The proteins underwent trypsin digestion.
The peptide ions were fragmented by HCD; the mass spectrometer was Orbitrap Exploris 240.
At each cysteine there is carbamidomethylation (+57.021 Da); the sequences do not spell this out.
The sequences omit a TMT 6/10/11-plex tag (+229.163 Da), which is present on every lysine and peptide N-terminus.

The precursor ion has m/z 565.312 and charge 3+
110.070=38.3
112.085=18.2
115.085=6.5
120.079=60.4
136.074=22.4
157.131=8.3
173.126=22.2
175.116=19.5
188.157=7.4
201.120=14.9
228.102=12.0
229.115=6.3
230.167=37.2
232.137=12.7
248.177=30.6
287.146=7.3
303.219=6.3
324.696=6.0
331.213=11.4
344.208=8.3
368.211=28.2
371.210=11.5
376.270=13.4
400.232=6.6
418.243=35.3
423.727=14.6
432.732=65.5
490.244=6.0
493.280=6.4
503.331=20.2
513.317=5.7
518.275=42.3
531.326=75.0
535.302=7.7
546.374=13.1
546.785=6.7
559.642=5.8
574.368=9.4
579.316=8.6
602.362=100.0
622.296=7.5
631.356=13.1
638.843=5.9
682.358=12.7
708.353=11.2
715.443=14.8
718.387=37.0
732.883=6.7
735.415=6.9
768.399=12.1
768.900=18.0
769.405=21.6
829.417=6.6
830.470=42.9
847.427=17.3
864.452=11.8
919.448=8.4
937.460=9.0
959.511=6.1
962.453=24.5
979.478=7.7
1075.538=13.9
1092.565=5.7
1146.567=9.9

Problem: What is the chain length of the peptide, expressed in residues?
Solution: 13 amino acid residues.

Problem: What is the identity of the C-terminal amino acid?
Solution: It is arginine (R).

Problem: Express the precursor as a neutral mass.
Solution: 1692.914 Da, the result of (m/z minus 1.00728) times 3.

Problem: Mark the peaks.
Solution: {"y_1 +R": 175.116, "y_2 +G": 232.137, "y_4 +FR": 535.302, "y_5++ +L": 324.696, "y_6 +S": 735.415, "y_6++": 368.211, "y_7 +E": 864.452, "y_7++": 432.732, "y_8 +D": 979.478, "y_8++": 490.244, "y_9 +L": 1092.565, "y_9++": 546.785, "y_11++ +LA": 638.843, "y_12++ +S": 682.358, "b_1 +T": 331.213, "b_2 +S": 418.243, "b_3 +L": 531.326, "b_4 +A": 602.362, "b_5 +L": 715.443, "b_6 +D": 830.470, "b_7 +E": 959.511, "y_3-NH3": 371.210, "y_4-NH3": 518.275, "y_5-NH3": 631.356, "y_6-NH3": 718.387, "y_7-NH3": 847.427, "y_7-H2O++": 423.727, "y_8-NH3": 962.453, "y_9-NH3": 1075.538, "y_10-NH3": 1146.567, "b_2-H2O": 400.232, "b_3-H2O": 513.317, "a_1": 303.219, "a_3": 503.331, "a_4": 574.368, "internal SL-CO": 173.126, "internal SL": 201.120, "internal LD": 229.115, "immonium R-NH3": 112.085, "immonium F": 120.079, "intact tag": 230.167}

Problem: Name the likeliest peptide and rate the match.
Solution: TSLALDESLFRGR, confident, 99%

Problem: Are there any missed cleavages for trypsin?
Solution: 1: after R11.

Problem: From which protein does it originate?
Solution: Polyadenylate-binding protein 2 (Pabpn1, Q8CCS6), residues 224 to 236 (not unique: other genes encoding it, 1).

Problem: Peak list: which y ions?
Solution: y1, y2, y4, y5, y6, y7, y8, y9, y11 and y12.